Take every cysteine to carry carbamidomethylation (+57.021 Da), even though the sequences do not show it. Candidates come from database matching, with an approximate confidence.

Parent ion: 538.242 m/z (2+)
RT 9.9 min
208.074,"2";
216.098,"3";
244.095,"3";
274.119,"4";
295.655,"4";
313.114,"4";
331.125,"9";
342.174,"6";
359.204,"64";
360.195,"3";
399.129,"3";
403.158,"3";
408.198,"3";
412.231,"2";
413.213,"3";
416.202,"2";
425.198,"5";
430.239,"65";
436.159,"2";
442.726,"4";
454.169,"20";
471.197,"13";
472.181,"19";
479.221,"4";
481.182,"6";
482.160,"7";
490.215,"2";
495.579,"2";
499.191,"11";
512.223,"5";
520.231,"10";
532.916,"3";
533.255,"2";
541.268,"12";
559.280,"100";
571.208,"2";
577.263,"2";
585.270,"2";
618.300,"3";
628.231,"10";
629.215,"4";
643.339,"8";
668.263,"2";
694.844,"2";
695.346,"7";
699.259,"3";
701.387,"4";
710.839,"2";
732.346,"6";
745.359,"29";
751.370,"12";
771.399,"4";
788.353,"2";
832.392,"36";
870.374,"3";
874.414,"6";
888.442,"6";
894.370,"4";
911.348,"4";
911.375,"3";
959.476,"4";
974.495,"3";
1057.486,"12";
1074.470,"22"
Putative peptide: ENSWEAPSR (near certain)
Calculated mass: 1074.4730 Da | Intensity explained: 60% | Cleavages seen: 5 of 8 | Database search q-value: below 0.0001 | Order not fixed by the main ion series: E1-N2, P7-R9
Fragment matches: a2 216.098; b2 244.095; int. SW 274.119; b3-H2O 313.114; b3 331.125; y3-NH3 342.174; y3 359.204; int. SWE 403.158; y4-H2O 412.231; y4-NH3 413.213; y4 430.239; b4-H2O 499.191; y5-H2O 541.268; y5 559.280; b5-H2O 628.231; b5-NH3 629.215; y6 745.359; y7 832.392

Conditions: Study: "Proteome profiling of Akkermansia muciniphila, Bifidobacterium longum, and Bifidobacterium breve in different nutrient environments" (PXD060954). Organism(s): Akkermansia muciniphila ATCC BAA-835. Sample conditions: strain: ATCC BAA-835; treatment: monoculture; medium: BHI base medium; material: cell pellet; time: 24 h. Proteins were proteolysed with trypsin. Acquisition was done on timsTOF Pro.